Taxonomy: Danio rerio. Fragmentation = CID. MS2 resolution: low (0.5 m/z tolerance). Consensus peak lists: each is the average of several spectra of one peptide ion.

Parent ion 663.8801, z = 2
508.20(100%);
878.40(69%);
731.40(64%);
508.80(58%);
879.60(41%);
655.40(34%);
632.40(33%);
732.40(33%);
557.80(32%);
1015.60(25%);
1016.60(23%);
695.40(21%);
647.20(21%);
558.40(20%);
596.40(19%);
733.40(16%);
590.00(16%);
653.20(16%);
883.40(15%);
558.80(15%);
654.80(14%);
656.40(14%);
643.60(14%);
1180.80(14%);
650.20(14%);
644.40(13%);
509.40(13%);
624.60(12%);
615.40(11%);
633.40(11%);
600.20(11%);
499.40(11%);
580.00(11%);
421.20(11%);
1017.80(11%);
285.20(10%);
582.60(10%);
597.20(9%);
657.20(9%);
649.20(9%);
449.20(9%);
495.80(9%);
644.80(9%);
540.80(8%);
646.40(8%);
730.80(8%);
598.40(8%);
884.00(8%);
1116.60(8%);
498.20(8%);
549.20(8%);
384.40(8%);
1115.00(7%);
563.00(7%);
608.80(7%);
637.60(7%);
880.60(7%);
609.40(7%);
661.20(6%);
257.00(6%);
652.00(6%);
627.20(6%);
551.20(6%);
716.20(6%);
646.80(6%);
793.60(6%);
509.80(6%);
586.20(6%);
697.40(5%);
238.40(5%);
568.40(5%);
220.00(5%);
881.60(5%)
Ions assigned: 632.40: y6, 731.40: y7, 878.40: y8, 1015.60: y9, 508.20: y9^2, 557.80: y10^2, 449.20: b4, 596.40: b5, 695.40: b6, 1180.80: b11, 285.20: y3-H2O, 568.40: a5, 654.80: precursor-H2O^2, 633.40: y6 13C, 732.40: y7 13C, 879.60: y8 13C
Putative IDs:
1. VLVHFVNQSGVK (99%)
Calculated monoisotopic mass: 1325.7456 Da
Matched intensity: 45%
Cleavages seen: 6 of 11
Order not fixed by the main ion series: V1-L2, N7-V11